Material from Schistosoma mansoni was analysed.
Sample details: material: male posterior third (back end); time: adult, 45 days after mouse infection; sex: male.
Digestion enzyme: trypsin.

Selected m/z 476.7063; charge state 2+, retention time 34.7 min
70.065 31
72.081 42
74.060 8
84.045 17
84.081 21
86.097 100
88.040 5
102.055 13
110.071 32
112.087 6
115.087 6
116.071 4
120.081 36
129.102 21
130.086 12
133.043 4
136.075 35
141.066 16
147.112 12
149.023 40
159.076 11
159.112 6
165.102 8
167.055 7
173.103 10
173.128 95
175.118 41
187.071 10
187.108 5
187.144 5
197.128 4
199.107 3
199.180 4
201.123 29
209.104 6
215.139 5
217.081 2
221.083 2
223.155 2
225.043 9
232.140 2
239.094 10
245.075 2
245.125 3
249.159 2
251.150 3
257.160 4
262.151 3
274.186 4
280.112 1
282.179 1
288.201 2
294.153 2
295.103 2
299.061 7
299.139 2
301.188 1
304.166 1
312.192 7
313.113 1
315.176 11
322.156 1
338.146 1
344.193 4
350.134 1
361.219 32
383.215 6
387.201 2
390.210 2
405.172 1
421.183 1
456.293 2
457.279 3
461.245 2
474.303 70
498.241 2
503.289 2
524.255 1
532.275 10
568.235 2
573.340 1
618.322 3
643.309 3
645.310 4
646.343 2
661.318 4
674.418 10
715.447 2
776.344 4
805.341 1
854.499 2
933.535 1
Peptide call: FC(cam)FDAHR [probable]
Elemental formula: C42H57N13O11S | Explained intensity: 14% | Bonds covered: 5 of 6 | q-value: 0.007 | Protein match: DUF4773 domain-containing protein (G4V6V0) | Protein's organism: Schistosoma mansoni | Stretches of unproven order: A5-H6
Peak labels: 88.040: imm D, 110.071: imm H, 112.087: imm R-NH3, 120.081: imm F, 133.043: imm C(cam), 175.118: y1, 280.112: a2, 383.215: y3, 498.241: y4, 645.310: y5, 805.341: y6